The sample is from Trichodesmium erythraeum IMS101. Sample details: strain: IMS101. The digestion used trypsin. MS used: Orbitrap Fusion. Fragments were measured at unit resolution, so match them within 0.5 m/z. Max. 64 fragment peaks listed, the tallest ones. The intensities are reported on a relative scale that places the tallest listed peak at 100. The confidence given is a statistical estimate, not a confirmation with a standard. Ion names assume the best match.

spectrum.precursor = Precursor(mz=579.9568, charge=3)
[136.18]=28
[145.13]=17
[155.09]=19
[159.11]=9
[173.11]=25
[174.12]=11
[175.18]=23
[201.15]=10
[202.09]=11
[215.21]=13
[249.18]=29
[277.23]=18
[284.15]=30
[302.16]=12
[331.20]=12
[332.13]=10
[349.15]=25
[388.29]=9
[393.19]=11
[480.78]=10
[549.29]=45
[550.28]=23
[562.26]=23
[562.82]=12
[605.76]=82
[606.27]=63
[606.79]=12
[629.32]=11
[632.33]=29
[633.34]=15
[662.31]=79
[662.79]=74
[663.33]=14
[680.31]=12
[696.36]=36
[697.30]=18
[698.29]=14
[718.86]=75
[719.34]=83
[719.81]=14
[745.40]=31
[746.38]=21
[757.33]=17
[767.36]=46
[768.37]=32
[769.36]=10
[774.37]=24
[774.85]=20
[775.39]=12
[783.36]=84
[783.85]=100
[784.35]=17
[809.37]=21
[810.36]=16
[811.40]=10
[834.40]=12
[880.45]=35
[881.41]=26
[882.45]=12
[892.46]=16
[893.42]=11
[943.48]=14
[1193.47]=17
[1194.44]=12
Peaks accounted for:
imm. Y: 136.18
a(2): 145.13
b(2)-18: 155.09
imm. W: 159.11
b(2): 173.11
y(1): 175.18
b(3)-18: 284.15
b(3): 302.16
y(2): 331.20
y(3): 388.29
y(7)^2+: 480.78
y(8)^2+: 562.26
y(9)^2+: 605.76
y(5)-17: 629.32
y(10)^2+: 662.31
y(11)^2+: 719.34
y(6)-17: 757.33
y(6): 774.37
y(12)^2+: 783.85
y(13)^2+: 834.40
Interpretation: ATEIISYWQEEGRR
Confidence in the match: 99%
Mods: none
Chemical formula: C76H116N22O25
Mass error: +0.2 ppm
Explained intensity: 37%
Bond coverage: 11 of 13
Taxon: Trichodesmium erythraeum